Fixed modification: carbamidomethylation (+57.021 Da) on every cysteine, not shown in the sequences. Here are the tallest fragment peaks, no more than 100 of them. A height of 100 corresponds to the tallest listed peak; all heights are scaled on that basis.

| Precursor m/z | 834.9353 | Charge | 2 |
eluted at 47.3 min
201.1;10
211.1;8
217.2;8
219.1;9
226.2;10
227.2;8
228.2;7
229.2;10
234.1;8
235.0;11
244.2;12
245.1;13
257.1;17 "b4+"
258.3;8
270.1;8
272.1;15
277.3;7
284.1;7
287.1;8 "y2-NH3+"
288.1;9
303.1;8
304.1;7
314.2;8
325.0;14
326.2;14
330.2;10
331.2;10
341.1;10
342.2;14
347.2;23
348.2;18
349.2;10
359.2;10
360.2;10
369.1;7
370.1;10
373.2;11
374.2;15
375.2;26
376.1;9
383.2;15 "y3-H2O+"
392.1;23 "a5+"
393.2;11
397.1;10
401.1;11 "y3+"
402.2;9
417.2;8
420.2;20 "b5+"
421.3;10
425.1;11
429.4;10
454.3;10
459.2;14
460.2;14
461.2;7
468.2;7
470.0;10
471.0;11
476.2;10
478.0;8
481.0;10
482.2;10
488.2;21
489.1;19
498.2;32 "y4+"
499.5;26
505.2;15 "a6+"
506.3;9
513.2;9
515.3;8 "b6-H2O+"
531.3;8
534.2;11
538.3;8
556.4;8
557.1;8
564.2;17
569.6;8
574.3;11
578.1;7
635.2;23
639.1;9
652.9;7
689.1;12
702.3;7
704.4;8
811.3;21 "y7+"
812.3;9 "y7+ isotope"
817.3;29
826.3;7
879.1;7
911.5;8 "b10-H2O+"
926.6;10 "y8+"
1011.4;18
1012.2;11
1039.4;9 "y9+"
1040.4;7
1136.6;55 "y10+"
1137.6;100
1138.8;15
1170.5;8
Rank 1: AGGAYLPLDAELPPER
Posterior probability: 99%
Formula: C75H117N19O24
Theoretical neutral mass: 1667.8519 Da
Share of listed intensity explained: 20%
Bond coverage: 8 of 15
Protein match: Plipastatin synthase subunit E (ppsE, O31827)
Location: 549-564
Protein's organism: Bacillus subtilis
Neutral mass: 1667.856 Da

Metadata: Sample: Bacillus subtilis subsp. subtilis NCIB 3610 = ATCC 6051 = DSM 10. Recorded for this sample: strain: NCIB 3610; material: pellicle biofilm cells; time: 32 h. Protein cleavage by trypsin. The technique used to fragment the peptides was HCD. Fragments were measured at unit resolution, so match them within 0.5 m/z.